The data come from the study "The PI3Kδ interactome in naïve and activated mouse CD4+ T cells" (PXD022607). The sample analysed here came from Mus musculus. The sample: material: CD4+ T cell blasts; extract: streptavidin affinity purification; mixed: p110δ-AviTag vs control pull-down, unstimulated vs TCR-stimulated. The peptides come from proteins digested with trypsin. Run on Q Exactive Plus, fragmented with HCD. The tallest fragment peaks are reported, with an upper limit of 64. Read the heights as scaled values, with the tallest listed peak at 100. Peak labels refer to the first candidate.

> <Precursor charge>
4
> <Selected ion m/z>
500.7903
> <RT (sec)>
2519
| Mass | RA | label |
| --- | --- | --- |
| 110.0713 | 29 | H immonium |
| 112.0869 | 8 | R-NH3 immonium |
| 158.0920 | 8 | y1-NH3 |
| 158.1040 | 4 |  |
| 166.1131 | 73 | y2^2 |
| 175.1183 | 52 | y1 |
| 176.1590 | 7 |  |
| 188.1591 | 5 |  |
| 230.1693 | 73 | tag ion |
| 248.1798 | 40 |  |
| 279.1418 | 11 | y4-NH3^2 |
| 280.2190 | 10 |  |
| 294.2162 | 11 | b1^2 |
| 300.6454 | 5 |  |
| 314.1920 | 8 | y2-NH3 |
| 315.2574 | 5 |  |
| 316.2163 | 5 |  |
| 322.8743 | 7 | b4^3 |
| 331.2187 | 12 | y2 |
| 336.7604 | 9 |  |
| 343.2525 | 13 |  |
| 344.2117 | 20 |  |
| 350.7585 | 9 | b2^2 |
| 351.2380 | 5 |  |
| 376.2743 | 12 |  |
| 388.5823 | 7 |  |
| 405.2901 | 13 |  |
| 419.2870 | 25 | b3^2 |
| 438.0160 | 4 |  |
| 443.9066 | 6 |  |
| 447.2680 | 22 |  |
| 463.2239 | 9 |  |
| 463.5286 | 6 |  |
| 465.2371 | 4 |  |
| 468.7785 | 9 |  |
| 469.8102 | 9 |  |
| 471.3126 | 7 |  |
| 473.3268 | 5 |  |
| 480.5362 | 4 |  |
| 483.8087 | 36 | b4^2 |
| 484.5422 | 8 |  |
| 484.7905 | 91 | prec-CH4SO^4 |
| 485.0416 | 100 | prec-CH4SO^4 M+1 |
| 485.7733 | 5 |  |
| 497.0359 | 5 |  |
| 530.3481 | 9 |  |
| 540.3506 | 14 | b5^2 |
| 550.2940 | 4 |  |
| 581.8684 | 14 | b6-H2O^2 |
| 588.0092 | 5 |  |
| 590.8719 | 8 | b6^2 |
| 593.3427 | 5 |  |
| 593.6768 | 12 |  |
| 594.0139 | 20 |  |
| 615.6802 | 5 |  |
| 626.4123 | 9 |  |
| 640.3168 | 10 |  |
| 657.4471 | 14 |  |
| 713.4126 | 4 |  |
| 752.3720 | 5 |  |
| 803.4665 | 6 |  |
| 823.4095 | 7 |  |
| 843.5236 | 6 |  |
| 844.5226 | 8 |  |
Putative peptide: (tmt)-K(tmt)LHELTVM(ox)QDRR [0.99]
Mods: a TMT 6/10/11-plex tag on the N-terminus, a TMT 6/10/11-plex tag on K1 and oxidation on M8
Formula: C80[13C]8H152N24[15N]2O24S
Precursor error: -4.1 ppm
Matched intensity: 60%
Backbone bonds with an ion: 8 of 11
Source protein: Kinesin-1 heavy chain (Kif5b, Q61768)
Residues: 764-775
Order not fixed by the main ion series: V7-D10